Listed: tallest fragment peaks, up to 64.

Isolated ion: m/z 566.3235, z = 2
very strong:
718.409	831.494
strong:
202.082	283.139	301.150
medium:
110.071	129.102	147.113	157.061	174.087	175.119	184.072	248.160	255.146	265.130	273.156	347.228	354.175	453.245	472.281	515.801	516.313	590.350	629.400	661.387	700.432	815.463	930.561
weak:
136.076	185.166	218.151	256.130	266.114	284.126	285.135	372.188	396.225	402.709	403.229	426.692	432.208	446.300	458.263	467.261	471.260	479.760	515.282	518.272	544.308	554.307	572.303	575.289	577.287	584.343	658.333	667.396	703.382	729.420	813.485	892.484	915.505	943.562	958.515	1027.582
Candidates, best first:
1. NSVIGAGSVVTK 0.99
Mods: none | Intensity explained: 68% | Protein's organism: Akkermansia muciniphila | Residues whose order the peaks leave open: N1-S2, G7-S8
Ion assignments: [(147.113, "y1 +K"), (248.160, "y2 +T"), (347.228, "y3 +V"), (446.300, "y4 +V"), (590.350, "y6 +GS"), (661.387, "y7 +A"), (718.409, "y8 +G"), (831.494, "y9 +I"), (930.561, "y10 +V"), (202.082, "b2 +NS"), (301.150, "b3 +V"), (471.260, "b5 +IG"), (129.102, "y1-H2O"), (813.485, "y9-H2O"), (184.072, "b2-H2O"), (283.139, "b3-H2O"), (284.126, "b3-NH3"), (396.225, "b4-H2O"), (453.245, "b5-H2O"), (174.087, "a2"), (273.156, "a3")]

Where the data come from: Species sampled: Akkermansia muciniphila ATCC BAA-835. Conditions of this sample: strain: MucT (ATCC BAA-835); material: cells; medium: basal medium; treatment: vehicle control; time: 12 h. The protein sample was treated with trypsin for digestion. Spectra were recorded on Orbitrap Exploris 480 using HCD fragmentation.